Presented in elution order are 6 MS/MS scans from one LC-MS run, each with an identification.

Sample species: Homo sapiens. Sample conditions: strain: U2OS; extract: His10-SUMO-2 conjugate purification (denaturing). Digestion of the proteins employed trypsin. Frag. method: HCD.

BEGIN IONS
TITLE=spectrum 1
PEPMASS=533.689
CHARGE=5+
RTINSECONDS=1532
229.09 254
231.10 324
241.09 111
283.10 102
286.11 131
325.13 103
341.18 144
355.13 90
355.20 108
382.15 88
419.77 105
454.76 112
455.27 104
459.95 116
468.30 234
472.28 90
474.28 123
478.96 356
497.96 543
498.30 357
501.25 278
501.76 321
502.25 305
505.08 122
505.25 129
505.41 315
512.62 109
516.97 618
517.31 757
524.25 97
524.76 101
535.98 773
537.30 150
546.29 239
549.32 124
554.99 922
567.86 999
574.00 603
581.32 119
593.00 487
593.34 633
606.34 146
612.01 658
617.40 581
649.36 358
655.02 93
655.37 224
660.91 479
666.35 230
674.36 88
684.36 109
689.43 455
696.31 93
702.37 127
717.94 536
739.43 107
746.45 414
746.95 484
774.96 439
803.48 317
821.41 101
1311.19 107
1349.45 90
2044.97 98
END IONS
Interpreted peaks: y7 2+ at 419.77; y10 2+ +APK at 567.86; y11 2+ +V at 617.40; y12 2+ +S at 660.91; y13 2+ +G at 689.43; y13 3+ at 459.95; y14 2+ +G at 717.94; y14 3+ at 478.96; y15 2+ +G at 746.45; y15 3+ at 497.96; y16 2+ +G at 774.96; y16 3+ at 516.97; y17 2+ +G at 803.48; y17 3+ at 535.98; y18 3+ +G at 554.99; y19 3+ +G at 574.00; y20 3+ +G at 593.00; y21 3+ +G at 612.01; y22 3+ +E at 655.02; b5 at 472.28; b7 +TE at 702.37; b4-H2O at 341.18; b7-H2O at 684.36; internal GGGG at 229.09; internal TE at 231.10; internal SVAP at 355.20; y16 3+ 13C at 517.31; y20 3+ 13C at 593.34; y15 2+ 13C at 746.95
Possible sequences:
  VASTLTEEGGGGGGGGGSVAPKPPRGRKK	almost certain
Modifications: none; Share of listed intensity explained: 69%; Protein: Zinc finger protein 384 (ZNF384, Q8TF68); Precursor neutral mass: 2663.409 Da; Stretches of unproven order: V1-L5, T6-E7, A20-K22, P23-K29

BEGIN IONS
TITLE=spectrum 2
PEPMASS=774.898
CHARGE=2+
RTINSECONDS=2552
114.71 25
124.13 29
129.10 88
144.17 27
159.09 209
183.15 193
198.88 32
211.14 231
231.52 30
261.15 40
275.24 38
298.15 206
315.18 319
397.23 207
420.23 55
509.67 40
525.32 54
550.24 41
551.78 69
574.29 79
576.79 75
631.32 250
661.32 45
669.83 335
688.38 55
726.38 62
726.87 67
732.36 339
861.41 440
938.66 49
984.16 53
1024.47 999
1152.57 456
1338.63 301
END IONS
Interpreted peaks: y6 at 574.29; y7 +G at 631.32; y8 +T at 732.36; y9 +E at 861.41; y10 +Y at 1024.47; y11 +K at 1152.57; y11 2+ at 576.79; y12 +W at 1338.63; y12 2+ at 669.83; y13 2+ +I at 726.38; b2 +PI at 211.14; b3 +W at 397.23; b4 +K at 525.32; b5 +Y at 688.38; y12-NH3 2+ at 661.32; a2 at 183.15; internal WK at 315.18; immonium W at 159.09
Possible sequences:
  PIWKYETGPGGTSR	almost certain
Modifications: none; Share of listed intensity explained: 84%; Protein: FMR1-interacting protein NUFIP2 (NUFIP2, Q7Z417); Precursor neutral mass: 1547.781 Da; Stretches of unproven order: P9-R14

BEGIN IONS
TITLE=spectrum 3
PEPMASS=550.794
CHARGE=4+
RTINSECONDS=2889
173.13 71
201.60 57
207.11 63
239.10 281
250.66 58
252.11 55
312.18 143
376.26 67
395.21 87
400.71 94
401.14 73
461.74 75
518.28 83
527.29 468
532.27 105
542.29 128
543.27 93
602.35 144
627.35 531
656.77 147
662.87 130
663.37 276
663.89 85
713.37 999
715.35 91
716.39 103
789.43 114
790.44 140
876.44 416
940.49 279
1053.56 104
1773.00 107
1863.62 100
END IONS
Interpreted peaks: y3 +TKK at 376.26; y5 +PE at 602.35; y6 +N at 716.39; y8 +SH at 940.49; y9 +I at 1053.56; y9 2+ at 527.29; y11 2+ +TV at 627.35; y12 2+ +A at 662.87; b7 at 713.37; b8 +Y at 876.44; y8-H2O 2+ at 461.74; y9-H2O 2+ at 518.28; internal HN at 252.11
Possible sequences:
  (carb)-LARASGNYATVISHNPETKK	highly likely
Modifications: carbamylation on the N-terminus; Share of listed intensity explained: 60%; Protein: Large ribosomal subunit protein uL2 (RPL8, P62917); Precursor neutral mass: 2199.147 Da; Stretches of unproven order: L1-N7, T10-V11, S13-H14, P16-E17, T18-K20

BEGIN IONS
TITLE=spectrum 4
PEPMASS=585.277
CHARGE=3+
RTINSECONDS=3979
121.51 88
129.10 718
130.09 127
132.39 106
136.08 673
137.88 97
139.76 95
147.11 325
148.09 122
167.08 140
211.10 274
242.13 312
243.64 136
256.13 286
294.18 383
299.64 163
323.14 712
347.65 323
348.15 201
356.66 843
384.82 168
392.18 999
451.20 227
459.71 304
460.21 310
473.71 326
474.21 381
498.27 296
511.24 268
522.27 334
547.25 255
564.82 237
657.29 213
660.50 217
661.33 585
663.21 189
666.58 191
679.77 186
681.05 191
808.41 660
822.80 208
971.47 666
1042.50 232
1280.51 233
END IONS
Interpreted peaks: y1 +K at 147.11; y2 +F at 294.18; y4 +GF at 498.27; y5 +Y at 661.33; y6 +F at 808.41; y7 +Y at 971.47; y8 +A at 1042.50; b4 at 511.24; b4 2+ at 256.13; b5 2+ +S at 299.64; b6 2+ +N at 356.66; b7 2+ +A at 392.18; b9 2+ +YF at 547.25; b11 2+ +YG at 657.29; y1-H2O at 129.10; y1-NH3 at 130.09; b6-H2O 2+ at 347.65; b6-NH3 2+ at 348.15; immonium Y at 136.08
Possible sequences:
  (carb)-RSSHSNAYFYGFFK	almost certain
Modifications: carbamylation on the N-terminus; Share of listed intensity explained: 59%; Protein: CAAX prenyl protease 1 homolog (ZMPSTE24, O75844); Precursor neutral mass: 1752.809 Da; Stretches of unproven order: R1-H4

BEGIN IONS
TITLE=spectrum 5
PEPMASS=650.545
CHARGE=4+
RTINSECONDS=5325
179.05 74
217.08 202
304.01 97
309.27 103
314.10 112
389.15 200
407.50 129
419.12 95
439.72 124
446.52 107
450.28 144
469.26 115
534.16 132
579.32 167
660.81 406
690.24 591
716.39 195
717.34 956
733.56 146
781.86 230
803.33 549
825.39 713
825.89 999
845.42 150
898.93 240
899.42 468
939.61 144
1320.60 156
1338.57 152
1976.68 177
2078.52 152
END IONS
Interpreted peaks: y3 +FRK at 450.28; y4 +E at 579.32; y5 +H at 716.39; y6 +E at 845.42; y10 at 1320.60; y10 2+ at 660.81; y11 2+ +L at 717.34; y12 2+ +E at 781.86; y13 2+ +S at 825.39; y14 2+ +F at 898.93; b4 at 534.16; b6 +VG at 690.24; b7 +L at 803.33; internal SE at 217.08; internal C(cam)EE at 419.12; y13 2+ 13C at 825.89
Possible sequences:
  N(deam)C(cam)EEVGLFSELDC(cam)SLEHEFRK	almost certain
Modifications: deamidation on N1, carbamidomethylation on C2 and carbamidomethylation on C13; Share of listed intensity explained: 72%; Protein: Cyclic AMP-responsive element-binding protein 5 (CREB5, Q02930); Precursor neutral mass: 2598.151 Da; Stretches of unproven order: N1-E4, V5-G6, D12-L15, F19-K21

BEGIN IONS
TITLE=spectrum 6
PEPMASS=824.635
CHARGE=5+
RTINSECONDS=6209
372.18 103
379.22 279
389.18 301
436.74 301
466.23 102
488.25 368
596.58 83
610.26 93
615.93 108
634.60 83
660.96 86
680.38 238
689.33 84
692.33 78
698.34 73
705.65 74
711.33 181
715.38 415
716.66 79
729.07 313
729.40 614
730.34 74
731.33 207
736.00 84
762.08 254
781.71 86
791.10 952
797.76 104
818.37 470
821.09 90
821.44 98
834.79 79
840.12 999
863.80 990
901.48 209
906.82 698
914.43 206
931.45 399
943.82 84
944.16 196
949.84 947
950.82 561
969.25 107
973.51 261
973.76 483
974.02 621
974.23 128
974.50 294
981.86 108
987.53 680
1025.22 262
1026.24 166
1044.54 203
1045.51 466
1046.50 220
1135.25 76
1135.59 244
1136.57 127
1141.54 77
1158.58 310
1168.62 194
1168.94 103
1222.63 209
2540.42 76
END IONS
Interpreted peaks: y7 2+ at 379.22; y8 2+ +D at 436.74; y20 3+ at 729.07; y21 3+ +V at 762.08; y22 3+ +S at 791.10; y23 3+ +F at 840.12; y24 3+ +A at 863.80; y25 3+ +E at 906.82; y26 3+ +E at 949.84; y27 3+ +L at 987.53; y28 3+ +L at 1025.22; y31 3+ +SNE at 1135.25; y33 3+ +YV at 1222.63; b6 at 715.38; b10 at 1158.58; b10-NH3 at 1141.54; internal LEE at 372.18; internal PQY at 389.18; internal PQYV at 488.25; y20 3+ 13C at 729.40
Possible sequences:
  NLPQYVSNELLEEAFSVFGQVERAVVIVDDRGRPSGK selected as M+1	highly likely
Modifications: none; Share of listed intensity explained: 53%; Protein: Non-POU domain-containing octamer-binding protein (NONO, Q15233); Precursor neutral mass: 4118.139 Da (M+1 peak); Stretches of unproven order: N1-Q4, Y5-V6, S7-E9, F18-D29, R31-K37